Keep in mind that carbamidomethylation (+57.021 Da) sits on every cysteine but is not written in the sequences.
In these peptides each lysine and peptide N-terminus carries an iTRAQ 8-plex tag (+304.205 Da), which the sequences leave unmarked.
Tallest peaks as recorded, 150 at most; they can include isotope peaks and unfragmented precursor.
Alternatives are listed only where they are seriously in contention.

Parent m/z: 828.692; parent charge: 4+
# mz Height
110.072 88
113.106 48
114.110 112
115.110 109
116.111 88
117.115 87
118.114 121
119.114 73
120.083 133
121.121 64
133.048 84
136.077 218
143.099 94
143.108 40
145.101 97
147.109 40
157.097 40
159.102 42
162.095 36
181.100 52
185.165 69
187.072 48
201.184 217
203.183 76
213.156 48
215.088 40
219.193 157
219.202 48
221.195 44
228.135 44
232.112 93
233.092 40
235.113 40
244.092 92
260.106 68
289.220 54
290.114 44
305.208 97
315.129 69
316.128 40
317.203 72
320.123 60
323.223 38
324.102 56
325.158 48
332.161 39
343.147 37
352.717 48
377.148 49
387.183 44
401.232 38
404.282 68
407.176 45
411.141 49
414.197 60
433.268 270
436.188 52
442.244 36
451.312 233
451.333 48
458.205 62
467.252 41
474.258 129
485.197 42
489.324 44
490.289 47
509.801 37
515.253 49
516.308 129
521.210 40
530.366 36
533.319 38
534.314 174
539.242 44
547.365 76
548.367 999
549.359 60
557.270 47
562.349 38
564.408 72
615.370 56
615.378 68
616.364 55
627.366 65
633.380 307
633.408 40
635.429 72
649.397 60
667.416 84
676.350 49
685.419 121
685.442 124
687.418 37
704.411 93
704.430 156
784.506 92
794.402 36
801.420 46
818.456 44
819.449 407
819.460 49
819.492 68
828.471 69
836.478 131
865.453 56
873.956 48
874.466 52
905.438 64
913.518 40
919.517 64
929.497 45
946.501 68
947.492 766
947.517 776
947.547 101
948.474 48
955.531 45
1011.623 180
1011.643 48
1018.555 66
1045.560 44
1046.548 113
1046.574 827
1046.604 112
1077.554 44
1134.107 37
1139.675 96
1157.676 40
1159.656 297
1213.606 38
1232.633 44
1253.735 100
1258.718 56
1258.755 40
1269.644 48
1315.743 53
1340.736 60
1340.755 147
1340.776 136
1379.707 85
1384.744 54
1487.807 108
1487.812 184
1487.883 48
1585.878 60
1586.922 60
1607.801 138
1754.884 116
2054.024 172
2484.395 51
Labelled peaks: y1 451.312 | y2 548.367 | y3 685.419 | y4 784.506 | y7 1011.623 | y8 1139.675 | y9 1253.735 | y9^2 627.366 | y10 1340.755 | y11 1487.812 | y12 1586.922 | y13^2 873.956 | y16 2054.024 | b1 433.268 | b2 534.314 | b3 633.380 | b4 704.430 | b5 819.449 | b6 947.517 | b7 1046.574 | b8 1159.656 | b9 1258.718 | b10 1315.743 | y3-H2O 667.416 | y13-NH3^2 865.453 | y14-H2O^2 946.501 | b2-H2O 516.308 | b3-H2O 615.378 | b3-NH3 616.364 | b5-H2O 801.420 | b6-H2O 929.497 | b11-H2O 1384.744 | int. VG 157.097 | int. VL-CO 185.165 | int. AD 187.072 | int. VL 213.156 | int. QV 228.135 | int. CV-CO 232.112 | int. DQ 244.092 | int. CV 260.106 | int. ADQ 315.129 | int. TVAD 387.183 | int. VADQ 414.197 | imm H 110.072 | imm Y 136.077 | intact tag 305.208 | reporter 113.106 | reporter 114.110 | reporter 115.110 | reporter 116.111 | reporter 117.115 | reporter 118.114 | reporter 119.114 | reporter 121.121
Assignment: QTVADQVLVGSYCVFSNQGGLVHPK (99%)
Mods: only the fixed ones; Chemical formula: C133[13C]14H235N39[15N]2O43S; Theoretical neutral mass: 3310.7594 Da; Share of listed intensity explained: 55%; Bond coverage: 21 of 24; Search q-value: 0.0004; Source protein: Eukaryotic translation initiation factor 6 (Eif6, O55135); Protein positions: 140-164; Species: Mus musculus; Neutral mass: 3310.739 Da; Order not fixed by the main ion series: S11-Y12, G19-L21

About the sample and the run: Species sampled: Mus musculus. enzyme=trypsin. MS/MS acquired on TripleTOF 5600.